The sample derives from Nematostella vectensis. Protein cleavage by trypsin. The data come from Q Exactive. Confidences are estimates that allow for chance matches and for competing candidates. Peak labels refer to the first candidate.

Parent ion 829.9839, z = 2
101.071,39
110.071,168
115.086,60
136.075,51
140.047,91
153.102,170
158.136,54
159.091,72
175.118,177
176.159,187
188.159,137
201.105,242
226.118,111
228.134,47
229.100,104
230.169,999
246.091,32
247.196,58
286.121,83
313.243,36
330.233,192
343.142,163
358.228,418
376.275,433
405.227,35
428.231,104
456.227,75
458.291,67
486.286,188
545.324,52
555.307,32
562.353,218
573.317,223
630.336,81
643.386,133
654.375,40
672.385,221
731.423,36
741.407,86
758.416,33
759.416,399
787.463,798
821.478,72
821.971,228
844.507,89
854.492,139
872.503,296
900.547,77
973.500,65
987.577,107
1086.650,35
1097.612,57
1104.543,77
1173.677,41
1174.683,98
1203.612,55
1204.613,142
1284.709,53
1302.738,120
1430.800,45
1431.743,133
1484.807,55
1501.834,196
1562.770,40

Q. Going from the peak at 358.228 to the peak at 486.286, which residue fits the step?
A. The two peaks differ by 128.058; this matches glutamine (Q), residue mass 128.059.

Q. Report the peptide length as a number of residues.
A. Length: 10 residues.

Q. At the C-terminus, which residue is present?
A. K = lysine.

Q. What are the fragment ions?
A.
- y1, 376.275
- y2, 562.353
- y4, 787.463
- y5, 900.547
- y6, 987.577
- y7, 1086.650
- y8, 1173.677
- b1, 358.228
- b2, 486.286
- b3, 573.317
- b4, 672.385
- b5, 759.416
- b6, 872.503
- b8, 1097.612
- y9-NH3, 1284.709
- b3-H2O, 555.307
- b4-H2O, 654.375
- b5-H2O, 741.407
- b6-H2O, 854.492
- a1, 330.233
- a2, 458.291
- a3, 545.324
- a5, 731.423
- a6, 844.507
- internal PQ, 226.118
- imm(Q), 101.071
- imm(W), 159.091
- tag ion, 230.169

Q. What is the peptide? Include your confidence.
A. (tmt)-QQSVSLPQWK(tmt)
Chance of being right: 0.99
Competing matches: none found